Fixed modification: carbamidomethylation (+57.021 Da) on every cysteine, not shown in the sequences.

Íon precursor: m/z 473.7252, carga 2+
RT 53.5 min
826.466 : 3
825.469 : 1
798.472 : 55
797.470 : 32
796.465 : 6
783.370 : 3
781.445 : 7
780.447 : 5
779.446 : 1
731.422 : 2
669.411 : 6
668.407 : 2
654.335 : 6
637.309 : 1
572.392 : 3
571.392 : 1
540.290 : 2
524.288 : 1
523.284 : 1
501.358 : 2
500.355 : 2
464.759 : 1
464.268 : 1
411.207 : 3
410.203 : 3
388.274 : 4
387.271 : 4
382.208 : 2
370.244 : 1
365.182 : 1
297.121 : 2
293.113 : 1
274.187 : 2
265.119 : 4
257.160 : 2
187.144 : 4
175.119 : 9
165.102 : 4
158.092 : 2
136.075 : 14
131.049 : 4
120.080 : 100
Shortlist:
  YENAFFR	70%
  something else	30%
Precursor neutral mass: 945.436 Da
Peak labels:
826.466 : 3 n/a
825.469 : 1 n/a
798.472 : 55 n/a
797.470 : 32 n/a
796.465 : 6 n/a
783.370 : 3 y6
781.445 : 7 n/a
780.447 : 5 n/a
779.446 : 1 n/a
731.422 : 2 n/a
669.411 : 6 n/a
668.407 : 2 n/a
654.335 : 6 y5
637.309 : 1 y5-NH3
572.392 : 3 n/a
571.392 : 1 n/a
540.290 : 2 y4
524.288 : 1 n/a
523.284 : 1 n/a
501.358 : 2 n/a
500.355 : 2 n/a
464.759 : 1 n/a
464.268 : 1 n/a
411.207 : 3 n/a
410.203 : 3 n/a
388.274 : 4 n/a
387.271 : 4 n/a
382.208 : 2 n/a
370.244 : 1 n/a
365.182 : 1 n/a
297.121 : 2 n/a
293.113 : 1 b2
274.187 : 2 n/a
265.119 : 4 a2
257.160 : 2 n/a
187.144 : 4 n/a
175.119 : 9 y1
165.102 : 4 n/a
158.092 : 2 y1-NH3
136.075 : 14 imm(Y)
131.049 : 4 n/a
120.080 : 100 imm(F)

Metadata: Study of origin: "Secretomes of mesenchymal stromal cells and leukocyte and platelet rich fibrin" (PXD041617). The sample was obtained from Homo sapiens. Proteins were cut into peptides with trypsin. The instrument was LTQ Orbitrap Elite, and the fragmentation method was HCD.